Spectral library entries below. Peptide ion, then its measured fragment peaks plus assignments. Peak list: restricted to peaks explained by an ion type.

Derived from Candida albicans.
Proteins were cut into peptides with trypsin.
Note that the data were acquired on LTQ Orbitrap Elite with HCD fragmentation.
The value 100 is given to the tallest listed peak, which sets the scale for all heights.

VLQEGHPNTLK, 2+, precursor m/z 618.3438
    101.072 48 <immonium Q>
    110.072 22 <immonium H>
    129.103 30 <y1-H2O>
    130.087 22 <y1-NH3>
    147.114 38 <y1>
    185.166 93 <a2>
    213.161 29 <b2>
    260.198 6 <y2>
    295.142 7 <internal-PNT-H2O>
    313.152 16 <internal-PNT>
    341.220 11 <b3>
    361.248 13 <y3>
    426.238 11 <internal-PNTL>
    503.262 30 <y9-H2O^2>
    503.757 41 <y9-NH3^2>
    512.268 8 <y9^2>
    554.334 7 <y5-H2O>
    568.810 20 <y10^2>
    572.344 100 <y5>
    636.352 8 <a6>
    664.348 10 <b6>
    709.400 9 <y6>
    766.426 26 <y7>
    878.451 9 <y8-NH3>
    895.468 41 <y8>
    1005.514 8 <y9-H2O>
    1006.504 34 <y9-NH3>
    1023.526 25 <y9>
Assignment confidence: 99%

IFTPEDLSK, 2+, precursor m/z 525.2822
    102.056 14 <immonium E>
    120.082 100 <immonium F>
    129.103 46 <y1-H2O>
    130.087 29 <y1-NH3>
    147.114 45 <y1>
    233.166 51 <a2>
    234.146 10 <y2>
    261.161 23 <b2>
    342.131 20 <internal-PED>
    344.681 11 <y6^2>
    347.231 9 <y3>
    443.181 8 <internal-TPED>
    462.258 9 <y4>
    688.355 35 <y6>
    789.405 23 <y7>
    936.480 7 <y8>
Assignment confidence: 99%

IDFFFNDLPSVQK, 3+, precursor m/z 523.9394
    101.072 5 <immonium Q>
    120.082 100 <immonium F>
    129.103 15 <y1-H2O>
    130.087 7 <y1-NH3>
    147.114 10 <y1>
    201.125 19 <a2>
    229.119 17 <b2>
    257.163 9 <y2-H2O>
    258.146 14 <y2-NH3>
    266.151 8 <internal-PSV-H2O>
    275.173 11 <y2>
    279.668 13 <y5^2>
    284.163 6 <internal-PSV>
    343.163 9 <internal-NDL>
    374.243 6 <y3>
    376.190 21 <b3>
    377.148 7 <internal-FND>
    410.173 7 <internal-DFF>
    461.275 10 <y4>
    558.328 44 <y5>
Assignment confidence: 99%

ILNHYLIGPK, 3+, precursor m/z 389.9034
    110.072 73 <immonium H>
    129.103 100 <y1-H2O>
    130.087 52 <y1-NH3>
    136.076 41 <immonium Y>
    147.114 96 <y1>
    199.182 58 <a2>
    227.177 12 <b2>
    244.167 24 <y2>
    301.188 28 <y3>
    414.247 14 <y7^2>
    690.423 20 <y6>
Assignment confidence: 99%